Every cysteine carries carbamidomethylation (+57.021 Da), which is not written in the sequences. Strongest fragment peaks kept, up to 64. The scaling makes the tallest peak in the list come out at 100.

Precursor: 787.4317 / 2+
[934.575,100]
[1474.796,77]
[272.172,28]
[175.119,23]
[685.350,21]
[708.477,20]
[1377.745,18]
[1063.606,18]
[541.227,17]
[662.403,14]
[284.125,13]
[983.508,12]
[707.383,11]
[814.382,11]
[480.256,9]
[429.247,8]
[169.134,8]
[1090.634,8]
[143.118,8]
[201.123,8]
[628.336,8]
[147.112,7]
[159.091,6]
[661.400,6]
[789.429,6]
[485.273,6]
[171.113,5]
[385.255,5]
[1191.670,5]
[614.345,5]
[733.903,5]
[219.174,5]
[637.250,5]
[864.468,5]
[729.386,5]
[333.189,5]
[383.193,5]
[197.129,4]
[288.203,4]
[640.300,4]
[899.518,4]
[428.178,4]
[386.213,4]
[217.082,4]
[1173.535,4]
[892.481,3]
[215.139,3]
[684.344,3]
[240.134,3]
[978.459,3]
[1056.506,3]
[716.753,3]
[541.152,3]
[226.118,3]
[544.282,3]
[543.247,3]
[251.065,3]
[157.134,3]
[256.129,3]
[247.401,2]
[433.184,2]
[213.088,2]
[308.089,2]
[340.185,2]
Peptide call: VPGEQEPEPILIPR
Est. probability: 0.99
Chemical formula: C71H116N18O22
Mass error: -1.5 ppm
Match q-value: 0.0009
Specificity: one end was not made by the enzyme
Order not shown by the fragments: G3-E4, P7-E8, P9-L11
Matched peaks:
- 169.13: a2
- 175.12: y1
- 197.13: b2
- 272.17: y2
- 284.13: int(PGE)
- 340.19: int(EPI)
- 383.19: b4
- 385.26: y3
- 541.23: int(PGEQE)
- 640.30: b6
- 708.48: y6
- 729.39: y13-NH3 2+
- 934.58: y8
- 1063.61: y9
- 1191.67: y10
- 1377.75: y12
- 1474.80: y13

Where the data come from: The sample originates from Homo sapiens. Observational proteomic study comparing podocyte proteins in laser-microdissected glomeruli from kidney biopsies of adults with minimal change disease and primary focal segmental glomerulosclerosis against membranous nephropathy (proteinuric control) and time-zero kidney transplant biopsies (nonproteinuric control). Each case was processed and analysed separately by label-free LC-MS/MS. Conditions of this sample: material: kidney glomeruli (laser-microdissected, FFPE biopsy); clinical group: primary focal segmental glomerulosclerosis. Peptides were generated by digestion with trypsin. The experiment used Q Exactive as its mass spectrometer.